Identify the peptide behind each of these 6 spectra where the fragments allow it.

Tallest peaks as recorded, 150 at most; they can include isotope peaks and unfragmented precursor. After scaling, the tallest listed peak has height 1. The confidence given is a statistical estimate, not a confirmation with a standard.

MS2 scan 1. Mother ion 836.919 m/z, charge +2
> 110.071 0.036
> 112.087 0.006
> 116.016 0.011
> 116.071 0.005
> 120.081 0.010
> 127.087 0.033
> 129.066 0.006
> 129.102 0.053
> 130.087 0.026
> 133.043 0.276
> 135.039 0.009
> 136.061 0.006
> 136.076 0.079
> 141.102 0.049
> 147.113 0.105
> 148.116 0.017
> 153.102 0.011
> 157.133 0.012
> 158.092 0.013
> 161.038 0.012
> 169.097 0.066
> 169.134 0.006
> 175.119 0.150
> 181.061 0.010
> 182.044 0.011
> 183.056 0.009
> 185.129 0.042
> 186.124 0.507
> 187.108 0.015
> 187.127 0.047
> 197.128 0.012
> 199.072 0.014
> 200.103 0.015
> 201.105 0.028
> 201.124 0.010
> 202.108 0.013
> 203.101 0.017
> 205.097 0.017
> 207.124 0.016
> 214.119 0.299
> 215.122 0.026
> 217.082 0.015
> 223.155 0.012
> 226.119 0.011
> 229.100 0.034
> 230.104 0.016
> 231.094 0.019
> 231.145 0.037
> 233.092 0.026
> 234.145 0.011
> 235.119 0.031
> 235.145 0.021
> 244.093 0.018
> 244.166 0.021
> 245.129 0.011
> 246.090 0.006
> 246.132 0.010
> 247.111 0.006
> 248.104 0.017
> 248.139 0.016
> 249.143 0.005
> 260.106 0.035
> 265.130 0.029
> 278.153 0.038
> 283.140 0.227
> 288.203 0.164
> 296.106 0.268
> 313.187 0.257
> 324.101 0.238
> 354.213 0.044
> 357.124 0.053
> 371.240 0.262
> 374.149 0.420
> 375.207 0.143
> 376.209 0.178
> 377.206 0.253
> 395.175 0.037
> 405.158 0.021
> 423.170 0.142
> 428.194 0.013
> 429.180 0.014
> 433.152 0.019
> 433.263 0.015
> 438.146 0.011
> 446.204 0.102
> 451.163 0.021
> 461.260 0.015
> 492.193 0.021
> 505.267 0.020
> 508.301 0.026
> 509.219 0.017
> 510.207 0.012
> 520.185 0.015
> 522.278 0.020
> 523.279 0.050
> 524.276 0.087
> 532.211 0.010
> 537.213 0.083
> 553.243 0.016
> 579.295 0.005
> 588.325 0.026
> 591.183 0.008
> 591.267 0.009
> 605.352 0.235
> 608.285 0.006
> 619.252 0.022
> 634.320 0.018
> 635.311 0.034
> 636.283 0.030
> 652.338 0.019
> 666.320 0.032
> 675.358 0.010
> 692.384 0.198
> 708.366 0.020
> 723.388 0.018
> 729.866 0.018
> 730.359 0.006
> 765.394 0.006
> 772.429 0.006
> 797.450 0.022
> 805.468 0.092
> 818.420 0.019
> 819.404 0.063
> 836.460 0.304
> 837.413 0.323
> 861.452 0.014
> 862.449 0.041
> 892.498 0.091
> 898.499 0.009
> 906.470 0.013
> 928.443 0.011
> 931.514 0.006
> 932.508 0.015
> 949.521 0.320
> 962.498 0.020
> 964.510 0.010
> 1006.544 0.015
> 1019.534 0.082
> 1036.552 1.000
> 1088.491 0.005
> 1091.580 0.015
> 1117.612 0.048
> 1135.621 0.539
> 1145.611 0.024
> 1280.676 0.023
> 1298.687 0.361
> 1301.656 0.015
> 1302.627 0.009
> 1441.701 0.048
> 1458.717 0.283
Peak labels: 175.119 y1 +R; 371.240 y3 +PV; 508.301 y4 +H; 605.352 y5 +P; 692.384 y6 +S; 805.468 y7 +L; 892.498 y8 +S; 949.521 y9 +G; 1036.552 y10 +S; 1135.621 y11 +V; 1298.687 y12 +Y; 1458.717 y13 +C(cam); 729.866 y13++; 214.119 b2 +NV; 374.149 b3 +C(cam); 537.213 b4 +Y; 636.283 b5 +V; 158.092 y1-NH3; 354.213 y3-NH3; 588.325 y5-NH3; 675.358 y6-NH3; 931.514 y9-H2O; 1019.534 y10-NH3; 1117.612 y11-H2O; 1280.676 y12-H2O; 1441.701 y13-NH3; 357.124 b3-NH3; 520.185 b4-NH3; 619.252 b5-NH3; 186.124 a2; 509.219 a4; 608.285 a5; 169.097 internal VS-H2O; 169.134 internal PV-CO; 187.108 internal VS; 197.128 internal PV; 201.124 internal SL; 207.124 internal PH-CO; 235.119 internal PH; 260.106 internal VC(cam); 296.106 internal C(cam)Y-CO; 324.101 internal C(cam)Y; 423.170 internal VC(cam)Y; 110.071 Imm-H; 112.087 Imm-R-NH3; 133.043 Imm-C(cam); 136.076 Imm-Y; 187.127 a2 M+1; 215.122 b2 M+1
Rank 1: NVC(cam)YVSGSLSPHPVR via the M+1 peak
Match confidence: 0.99
Not ruled out: -

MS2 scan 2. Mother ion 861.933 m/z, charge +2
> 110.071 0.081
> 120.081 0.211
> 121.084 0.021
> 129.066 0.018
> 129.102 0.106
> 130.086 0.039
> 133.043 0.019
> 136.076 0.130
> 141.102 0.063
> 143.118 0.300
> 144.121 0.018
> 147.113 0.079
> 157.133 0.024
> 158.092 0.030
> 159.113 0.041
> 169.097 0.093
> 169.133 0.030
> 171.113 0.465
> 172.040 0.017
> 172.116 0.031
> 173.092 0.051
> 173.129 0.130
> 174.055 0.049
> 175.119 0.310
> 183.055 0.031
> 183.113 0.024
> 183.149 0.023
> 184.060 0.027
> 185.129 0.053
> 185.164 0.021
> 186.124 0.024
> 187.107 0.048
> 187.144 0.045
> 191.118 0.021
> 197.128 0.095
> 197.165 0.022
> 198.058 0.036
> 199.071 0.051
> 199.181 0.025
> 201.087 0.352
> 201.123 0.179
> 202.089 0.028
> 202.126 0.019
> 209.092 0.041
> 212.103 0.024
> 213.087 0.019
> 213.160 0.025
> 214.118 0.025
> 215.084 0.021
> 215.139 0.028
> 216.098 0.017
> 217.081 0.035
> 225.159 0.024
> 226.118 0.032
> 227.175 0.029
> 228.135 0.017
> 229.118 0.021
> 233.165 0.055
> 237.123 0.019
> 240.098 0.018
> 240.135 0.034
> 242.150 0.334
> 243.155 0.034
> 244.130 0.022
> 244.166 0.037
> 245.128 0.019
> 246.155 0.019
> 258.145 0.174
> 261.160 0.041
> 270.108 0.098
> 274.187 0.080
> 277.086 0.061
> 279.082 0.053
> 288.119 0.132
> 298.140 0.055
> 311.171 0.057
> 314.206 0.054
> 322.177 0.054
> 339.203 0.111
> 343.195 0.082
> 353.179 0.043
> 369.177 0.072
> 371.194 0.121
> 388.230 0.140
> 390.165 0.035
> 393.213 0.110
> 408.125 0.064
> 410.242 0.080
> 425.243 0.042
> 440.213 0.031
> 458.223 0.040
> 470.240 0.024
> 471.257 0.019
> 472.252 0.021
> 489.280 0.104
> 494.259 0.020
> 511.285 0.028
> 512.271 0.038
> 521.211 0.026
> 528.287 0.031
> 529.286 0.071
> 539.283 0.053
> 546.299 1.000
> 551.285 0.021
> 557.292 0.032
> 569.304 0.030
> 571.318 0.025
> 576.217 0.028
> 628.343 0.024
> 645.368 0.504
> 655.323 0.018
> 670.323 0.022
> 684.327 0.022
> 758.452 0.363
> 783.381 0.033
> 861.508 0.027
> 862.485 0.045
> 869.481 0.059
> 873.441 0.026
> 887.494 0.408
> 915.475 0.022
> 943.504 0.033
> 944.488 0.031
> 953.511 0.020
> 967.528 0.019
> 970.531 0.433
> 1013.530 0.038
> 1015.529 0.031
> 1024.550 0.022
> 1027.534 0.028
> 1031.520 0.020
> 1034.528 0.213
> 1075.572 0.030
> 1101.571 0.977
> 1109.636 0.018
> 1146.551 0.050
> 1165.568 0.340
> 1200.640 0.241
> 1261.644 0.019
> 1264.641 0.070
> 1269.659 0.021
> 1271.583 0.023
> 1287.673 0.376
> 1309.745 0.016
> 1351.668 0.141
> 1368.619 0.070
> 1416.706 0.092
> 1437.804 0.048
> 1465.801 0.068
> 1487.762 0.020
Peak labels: 175.119 y1 +R; 274.187 y2 +V; 388.230 y3 +N; 489.280 y4 +T; 546.299 y5 +G; 645.368 y6 +V; 758.452 y7 +L; 887.494 y8 +E; 1034.528 y9 +M(ox); 1165.568 y10 +M; 1264.641 y11 +V; 1351.668 y12 +S; 171.113 b2 +GL; 242.150 b3 +A; 371.194 b4 +E; 458.223 b5 +S; 557.292 b6 +V; 158.092 y1-NH3; 472.252 y4-NH3; 528.287 y5-H2O; 628.343 y6-NH3; 869.481 y8-H2O; 970.531 y9-CH4SO; 1101.571 y10-CH4SO; 1200.640 y11-CH4SO; 1287.673 y12-CH4SO; 1416.706 y13-CH4SO; 353.179 b4-H2O; 440.213 b5-H2O; 539.283 b6-H2O; 670.323 b7-H2O; 143.118 a2; 343.195 a4; 157.133 internal LA-CO; 159.113 internal SV-CO; 169.097 internal SV-H2O; 173.092 internal AE-CO; 185.129 internal LA; 185.164 internal LV-CO; 186.124 internal NV-CO; 187.107 internal SV; 199.071 internal ES-H2O; 201.087 internal AE; 213.160 internal LV; 214.118 internal NV; 216.098 internal TN; 217.081 internal ES; 240.135 internal VGT-H2O; 258.145 internal VGT; 270.108 internal AES-H2O; 277.086 internal M(ox)E; 279.082 internal MM(ox); 288.119 internal AES; 408.125 internal MM(ox)E; 521.211 internal MM(ox)EL; 144.121 a2 M+1; 172.116 b2 M+1; 202.089 internal AE M+1; 243.155 b3 M+1; 529.286 y5-H2O M+1
Rank 1: GLAESVMM(ox)ELVGTNVR via the M+1 peak
Match confidence: 0.98
Not ruled out: -

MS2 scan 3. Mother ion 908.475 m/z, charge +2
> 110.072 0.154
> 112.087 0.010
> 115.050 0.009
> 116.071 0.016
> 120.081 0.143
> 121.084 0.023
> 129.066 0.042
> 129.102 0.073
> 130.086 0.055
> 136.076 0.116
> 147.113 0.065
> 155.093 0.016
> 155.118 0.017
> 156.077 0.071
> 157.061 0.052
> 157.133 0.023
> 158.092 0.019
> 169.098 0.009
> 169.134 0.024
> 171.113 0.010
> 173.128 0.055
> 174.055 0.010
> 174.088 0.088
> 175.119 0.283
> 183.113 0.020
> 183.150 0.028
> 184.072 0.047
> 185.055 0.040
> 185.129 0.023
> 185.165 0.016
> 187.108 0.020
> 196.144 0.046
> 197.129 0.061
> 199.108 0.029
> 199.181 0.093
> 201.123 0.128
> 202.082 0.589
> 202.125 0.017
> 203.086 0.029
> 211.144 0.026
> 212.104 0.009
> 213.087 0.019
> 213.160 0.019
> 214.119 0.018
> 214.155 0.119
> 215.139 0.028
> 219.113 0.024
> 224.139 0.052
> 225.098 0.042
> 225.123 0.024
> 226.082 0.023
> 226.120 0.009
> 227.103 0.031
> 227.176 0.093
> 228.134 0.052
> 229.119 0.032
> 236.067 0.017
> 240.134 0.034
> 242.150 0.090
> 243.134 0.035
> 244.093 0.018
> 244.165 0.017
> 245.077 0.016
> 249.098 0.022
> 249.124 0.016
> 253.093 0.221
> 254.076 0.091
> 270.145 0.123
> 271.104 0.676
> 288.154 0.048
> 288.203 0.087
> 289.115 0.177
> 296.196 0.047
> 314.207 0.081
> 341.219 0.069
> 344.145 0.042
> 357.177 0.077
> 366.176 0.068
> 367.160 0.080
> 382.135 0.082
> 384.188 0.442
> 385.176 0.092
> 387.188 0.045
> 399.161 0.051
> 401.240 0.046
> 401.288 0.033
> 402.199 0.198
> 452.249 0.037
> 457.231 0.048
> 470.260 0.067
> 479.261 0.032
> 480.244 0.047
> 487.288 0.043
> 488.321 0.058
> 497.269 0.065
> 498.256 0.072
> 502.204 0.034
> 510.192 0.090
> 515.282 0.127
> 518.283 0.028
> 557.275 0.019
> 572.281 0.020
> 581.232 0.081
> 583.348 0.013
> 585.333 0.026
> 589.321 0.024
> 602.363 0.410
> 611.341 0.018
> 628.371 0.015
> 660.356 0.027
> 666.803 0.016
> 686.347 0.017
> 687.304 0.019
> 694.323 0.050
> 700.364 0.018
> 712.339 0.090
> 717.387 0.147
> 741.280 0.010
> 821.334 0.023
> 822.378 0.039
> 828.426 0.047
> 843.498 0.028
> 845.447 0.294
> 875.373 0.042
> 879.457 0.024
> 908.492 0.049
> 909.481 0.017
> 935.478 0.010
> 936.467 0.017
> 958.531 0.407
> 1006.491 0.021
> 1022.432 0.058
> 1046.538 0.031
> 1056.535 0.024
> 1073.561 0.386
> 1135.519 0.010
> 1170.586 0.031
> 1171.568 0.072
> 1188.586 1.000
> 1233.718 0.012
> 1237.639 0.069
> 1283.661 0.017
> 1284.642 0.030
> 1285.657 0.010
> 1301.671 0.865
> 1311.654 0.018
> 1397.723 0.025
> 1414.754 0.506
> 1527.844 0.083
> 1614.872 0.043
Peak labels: 147.113 y1 +K; 518.283 y4 +IEE; 589.321 y5 +A; 660.356 y6 +A; 245.077 b2 +DE; 382.135 b3 +H; 510.192 b4 +Q; 581.232 b5 +A; 694.323 b6 +L; 822.378 b7 +Q; 1006.491 b9 +IA; 129.102 y1-H2O; 130.086 y1-NH3; 387.188 y3-H2O; 1414.754 y13-NH3; 110.072 Imm-H; 120.081 Imm-F; 121.084 Imm-F M+1
Rank 1: DEHQALQIAFAAIEEK via the M+3 peak
Match confidence: 0.40
Not ruled out: -

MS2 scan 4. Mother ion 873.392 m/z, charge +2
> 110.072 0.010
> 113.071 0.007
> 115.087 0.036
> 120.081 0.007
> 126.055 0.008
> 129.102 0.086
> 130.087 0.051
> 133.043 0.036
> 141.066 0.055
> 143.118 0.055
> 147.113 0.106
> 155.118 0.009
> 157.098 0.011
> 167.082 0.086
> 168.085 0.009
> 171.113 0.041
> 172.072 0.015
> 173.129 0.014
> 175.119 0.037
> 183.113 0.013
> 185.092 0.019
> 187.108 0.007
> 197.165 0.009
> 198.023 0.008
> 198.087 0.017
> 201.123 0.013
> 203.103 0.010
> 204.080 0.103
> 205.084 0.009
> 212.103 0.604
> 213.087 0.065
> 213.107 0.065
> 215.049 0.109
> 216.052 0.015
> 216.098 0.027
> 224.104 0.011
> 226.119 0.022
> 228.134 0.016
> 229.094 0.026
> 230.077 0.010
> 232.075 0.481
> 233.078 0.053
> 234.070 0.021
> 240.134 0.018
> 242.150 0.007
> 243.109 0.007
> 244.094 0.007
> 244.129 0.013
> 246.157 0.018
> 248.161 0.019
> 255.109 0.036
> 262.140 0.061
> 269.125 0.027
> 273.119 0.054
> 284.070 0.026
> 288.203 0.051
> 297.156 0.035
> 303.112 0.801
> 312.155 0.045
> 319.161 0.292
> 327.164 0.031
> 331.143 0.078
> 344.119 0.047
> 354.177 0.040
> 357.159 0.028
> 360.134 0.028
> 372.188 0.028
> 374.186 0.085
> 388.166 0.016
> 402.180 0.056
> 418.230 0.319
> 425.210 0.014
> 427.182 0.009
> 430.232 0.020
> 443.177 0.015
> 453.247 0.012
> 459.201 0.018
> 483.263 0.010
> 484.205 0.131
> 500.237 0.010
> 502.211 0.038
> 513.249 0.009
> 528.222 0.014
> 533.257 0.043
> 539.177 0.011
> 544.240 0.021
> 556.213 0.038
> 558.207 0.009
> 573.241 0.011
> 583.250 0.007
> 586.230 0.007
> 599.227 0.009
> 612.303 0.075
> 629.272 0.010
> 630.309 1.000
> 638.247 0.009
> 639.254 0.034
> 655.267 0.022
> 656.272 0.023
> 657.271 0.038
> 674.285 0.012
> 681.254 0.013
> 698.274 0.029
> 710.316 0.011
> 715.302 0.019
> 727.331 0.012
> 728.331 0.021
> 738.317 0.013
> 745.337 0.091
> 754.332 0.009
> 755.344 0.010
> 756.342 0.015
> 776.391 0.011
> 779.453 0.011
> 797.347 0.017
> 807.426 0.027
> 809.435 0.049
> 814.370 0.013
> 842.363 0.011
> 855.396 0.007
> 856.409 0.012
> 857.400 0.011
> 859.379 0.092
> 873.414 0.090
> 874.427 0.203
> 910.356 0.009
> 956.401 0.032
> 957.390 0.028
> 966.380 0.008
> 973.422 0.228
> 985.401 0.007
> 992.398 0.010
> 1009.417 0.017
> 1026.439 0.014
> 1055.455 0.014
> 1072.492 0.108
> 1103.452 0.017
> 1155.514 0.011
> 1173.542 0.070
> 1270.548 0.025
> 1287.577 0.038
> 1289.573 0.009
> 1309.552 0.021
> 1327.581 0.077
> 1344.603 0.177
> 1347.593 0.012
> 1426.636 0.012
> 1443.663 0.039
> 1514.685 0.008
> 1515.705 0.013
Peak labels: 147.113 y1 +K; 262.140 y2 +D; 319.161 y3 +G; 418.230 y4 +V; 533.257 y5 +D; 630.309 y6 +P; 745.337 y7 +D; 859.379 y8 +N; 973.422 y9 +N; 1072.492 y10 +V; 1173.542 y11 +T; 1287.577 y12 +N; 1344.603 y13 +G; 1443.663 y14 +V; 232.075 b2 +AC(cam); 303.112 b3 +A; 402.180 b4 +V; 459.201 b5 +G; 573.241 b6 +N; 129.102 y1-H2O; 130.087 y1-NH3; 244.129 y2-H2O; 612.303 y6-H2O; 727.331 y7-H2O; 956.401 y9-NH3; 1055.455 y10-NH3; 1270.548 y12-NH3; 1327.581 y13-NH3; 1426.636 y14-NH3; 556.213 b6-NH3; 657.271 b7-NH3; 755.344 b8-H2O; 756.342 b8-NH3; 204.080 a2; 374.186 a4; 143.118 internal AV-CO; 157.098 internal VG; 171.113 internal AV; 172.072 internal GN; 173.129 internal TV-CO; 183.113 internal TV-H2O; 185.092 internal DP-CO; 198.087 internal NT-H2O; 201.123 internal TV; 213.087 internal DP; 216.098 internal NT; 228.134 internal AVG; 229.094 internal NN; 230.077 internal ND; 255.109 internal GNT-H2O; 273.119 internal GNT; 312.155 internal PDV; 331.143 internal C(cam)AV; 344.119 internal NND; 372.188 internal VGNT; 388.166 internal C(cam)AVG; 427.182 internal DPDV; 484.205 internal PDVGD; 133.043 Imm-C(cam); 205.084 a2 M+1; 233.078 b2 M+1
Rank 1: AC(cam)AVGNTVNNDPDVGDK
Match confidence: 0.99
Not ruled out: -

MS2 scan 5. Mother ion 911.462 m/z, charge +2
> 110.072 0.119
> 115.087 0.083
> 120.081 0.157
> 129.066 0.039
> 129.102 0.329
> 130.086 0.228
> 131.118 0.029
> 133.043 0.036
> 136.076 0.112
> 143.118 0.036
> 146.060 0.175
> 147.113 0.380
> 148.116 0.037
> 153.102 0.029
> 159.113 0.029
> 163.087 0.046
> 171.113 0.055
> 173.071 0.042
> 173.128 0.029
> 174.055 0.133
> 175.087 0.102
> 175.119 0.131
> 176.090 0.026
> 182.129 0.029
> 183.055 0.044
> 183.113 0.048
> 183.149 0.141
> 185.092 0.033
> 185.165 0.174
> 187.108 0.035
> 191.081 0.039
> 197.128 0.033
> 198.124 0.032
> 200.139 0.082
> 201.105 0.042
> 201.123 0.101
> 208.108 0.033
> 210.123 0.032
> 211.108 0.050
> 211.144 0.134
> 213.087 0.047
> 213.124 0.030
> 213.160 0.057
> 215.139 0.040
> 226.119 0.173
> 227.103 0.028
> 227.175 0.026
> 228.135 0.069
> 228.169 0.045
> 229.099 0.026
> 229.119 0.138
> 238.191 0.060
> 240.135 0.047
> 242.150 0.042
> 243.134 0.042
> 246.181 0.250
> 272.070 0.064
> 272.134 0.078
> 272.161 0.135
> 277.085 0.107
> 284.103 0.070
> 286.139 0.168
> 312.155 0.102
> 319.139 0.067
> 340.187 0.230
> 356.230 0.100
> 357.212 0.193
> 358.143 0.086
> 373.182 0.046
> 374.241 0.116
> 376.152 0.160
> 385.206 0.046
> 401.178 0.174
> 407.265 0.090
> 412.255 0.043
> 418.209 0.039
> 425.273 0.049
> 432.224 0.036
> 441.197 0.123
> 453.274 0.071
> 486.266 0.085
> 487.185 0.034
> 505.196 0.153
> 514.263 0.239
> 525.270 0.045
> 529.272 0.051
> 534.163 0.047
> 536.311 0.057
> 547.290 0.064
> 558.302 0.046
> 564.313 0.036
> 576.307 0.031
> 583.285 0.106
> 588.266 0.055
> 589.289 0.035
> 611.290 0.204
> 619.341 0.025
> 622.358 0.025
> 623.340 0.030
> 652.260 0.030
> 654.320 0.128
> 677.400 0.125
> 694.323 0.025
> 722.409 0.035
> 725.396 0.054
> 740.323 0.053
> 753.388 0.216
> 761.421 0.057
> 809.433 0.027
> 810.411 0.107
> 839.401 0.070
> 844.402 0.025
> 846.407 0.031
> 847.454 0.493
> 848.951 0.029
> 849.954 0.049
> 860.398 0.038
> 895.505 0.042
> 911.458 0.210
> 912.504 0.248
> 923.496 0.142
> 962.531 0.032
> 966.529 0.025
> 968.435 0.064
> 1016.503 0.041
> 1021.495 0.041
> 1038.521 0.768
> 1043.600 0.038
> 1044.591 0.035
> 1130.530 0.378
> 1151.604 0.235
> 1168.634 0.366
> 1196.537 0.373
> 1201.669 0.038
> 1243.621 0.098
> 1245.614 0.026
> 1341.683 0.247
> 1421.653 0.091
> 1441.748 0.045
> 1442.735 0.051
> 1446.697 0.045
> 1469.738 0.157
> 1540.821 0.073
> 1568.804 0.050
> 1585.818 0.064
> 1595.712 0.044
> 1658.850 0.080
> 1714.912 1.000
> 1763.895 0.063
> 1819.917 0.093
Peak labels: 147.113 y1 +K; 246.181 y2 +V; 374.241 y3 +Q; 564.313 y4 +W(kyn); 677.400 y5 +L; 962.531 y8 +GLD; 272.134 b2 +RD; 401.178 b3 +E; 514.263 b4 +L; 860.398 b7 +C(cam)SV; 129.102 y1-H2O; 130.086 y1-NH3; 228.169 y2-H2O; 356.230 y3-H2O; 357.212 y3-NH3; 547.290 y4-NH3; 373.182 a3; 486.266 a4; 911.458 precursor++; 133.043 Imm-C(cam); 148.116 y1 M+1
Rank 1: RDELC(cam)SVGLDLW(kyn)QVK
Match confidence: 0.40
Not ruled out: -

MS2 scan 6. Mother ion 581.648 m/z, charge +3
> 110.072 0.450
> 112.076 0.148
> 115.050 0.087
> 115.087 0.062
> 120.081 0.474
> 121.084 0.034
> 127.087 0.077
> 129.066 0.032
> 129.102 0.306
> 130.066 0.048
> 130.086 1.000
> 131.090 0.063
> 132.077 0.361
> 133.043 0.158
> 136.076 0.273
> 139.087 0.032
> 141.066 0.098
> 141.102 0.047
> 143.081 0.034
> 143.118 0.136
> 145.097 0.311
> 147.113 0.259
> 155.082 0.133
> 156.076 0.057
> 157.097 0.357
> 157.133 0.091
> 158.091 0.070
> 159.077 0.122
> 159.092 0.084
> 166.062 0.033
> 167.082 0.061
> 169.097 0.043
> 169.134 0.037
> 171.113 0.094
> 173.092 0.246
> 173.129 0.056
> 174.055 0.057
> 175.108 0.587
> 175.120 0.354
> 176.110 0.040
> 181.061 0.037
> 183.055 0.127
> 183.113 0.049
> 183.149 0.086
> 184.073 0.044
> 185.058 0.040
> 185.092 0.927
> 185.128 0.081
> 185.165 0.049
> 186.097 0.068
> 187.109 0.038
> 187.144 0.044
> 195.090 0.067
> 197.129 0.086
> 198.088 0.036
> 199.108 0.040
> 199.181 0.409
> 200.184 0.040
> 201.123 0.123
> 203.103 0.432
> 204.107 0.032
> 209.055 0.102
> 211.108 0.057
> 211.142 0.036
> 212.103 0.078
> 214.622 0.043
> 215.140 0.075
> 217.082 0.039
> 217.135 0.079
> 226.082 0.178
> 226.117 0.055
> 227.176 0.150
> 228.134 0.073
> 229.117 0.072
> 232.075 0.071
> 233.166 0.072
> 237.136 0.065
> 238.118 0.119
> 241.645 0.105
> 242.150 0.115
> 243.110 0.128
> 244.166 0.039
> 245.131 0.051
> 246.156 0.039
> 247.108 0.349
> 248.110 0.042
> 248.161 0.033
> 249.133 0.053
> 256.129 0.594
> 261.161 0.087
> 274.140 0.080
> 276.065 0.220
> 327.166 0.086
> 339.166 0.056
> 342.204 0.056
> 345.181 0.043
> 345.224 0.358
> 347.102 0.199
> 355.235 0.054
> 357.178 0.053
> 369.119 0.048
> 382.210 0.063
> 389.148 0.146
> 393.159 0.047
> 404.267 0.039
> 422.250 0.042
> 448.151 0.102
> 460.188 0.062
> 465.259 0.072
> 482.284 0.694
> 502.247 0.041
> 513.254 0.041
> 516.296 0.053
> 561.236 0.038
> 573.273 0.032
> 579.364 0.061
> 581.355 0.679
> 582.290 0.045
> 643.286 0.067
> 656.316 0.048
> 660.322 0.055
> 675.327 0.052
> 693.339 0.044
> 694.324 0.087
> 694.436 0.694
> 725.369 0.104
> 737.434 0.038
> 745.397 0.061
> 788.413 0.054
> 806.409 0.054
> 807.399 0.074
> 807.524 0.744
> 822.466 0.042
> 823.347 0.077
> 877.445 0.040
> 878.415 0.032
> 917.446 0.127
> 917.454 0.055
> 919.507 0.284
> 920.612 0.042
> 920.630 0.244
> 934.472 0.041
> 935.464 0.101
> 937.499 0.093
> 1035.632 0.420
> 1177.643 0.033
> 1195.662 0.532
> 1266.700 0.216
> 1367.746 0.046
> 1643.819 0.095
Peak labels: 175.120 y1 +R; 345.224 y3 +GL; 482.284 y4 +H; 241.645 y4++; 694.436 y6 +LV; 807.524 y7 +L; 404.267 y7++; 920.612 y8 +I; 1035.632 y9 +D; 1195.662 y10 +C(cam); 1266.700 y11 +A; 1367.746 y12 +T; 203.103 b2 +TT; 274.140 b3 +A; 158.091 y1-NH3; 465.259 y4-NH3; 1177.643 y10-H2O; 185.092 b2-H2O; 256.129 b3-H2O; 357.178 b4-H2O; 175.108 a2; 143.118 internal GL-CO; 145.097 internal TA-CO; 155.082 internal TA-H2O; 171.113 internal GL; 173.092 internal TA; 195.090 internal HG; 199.181 internal IL-CO; 201.123 internal DI-CO; 227.176 internal IL; 229.117 internal DI; 232.075 internal AC(cam); 237.136 internal VH; 276.065 internal C(cam)D; 342.204 internal DIL; 347.102 internal AC(cam)D; 389.148 internal C(cam)DI; 448.151 internal TAC(cam)D; 460.188 internal AC(cam)DI; 110.072 Imm-H; 133.043 Imm-C(cam); 176.110 a2 M+1; 186.097 b2-H2O M+1; 200.184 internal IL-CO M+1; 204.107 b2 M+1
Rank 1: TTATTAC(cam)DILLVHGLR via the M+1 peak
Match confidence: 0.99
Not ruled out: -

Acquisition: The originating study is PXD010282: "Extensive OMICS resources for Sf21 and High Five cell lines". Species in the dataset: Spodoptera frugiperda and Trichoplusia ni. The digest was prepared with trypsin. Processing: isotope clusters collapsed and converted to charge 1; other peaks left as measured.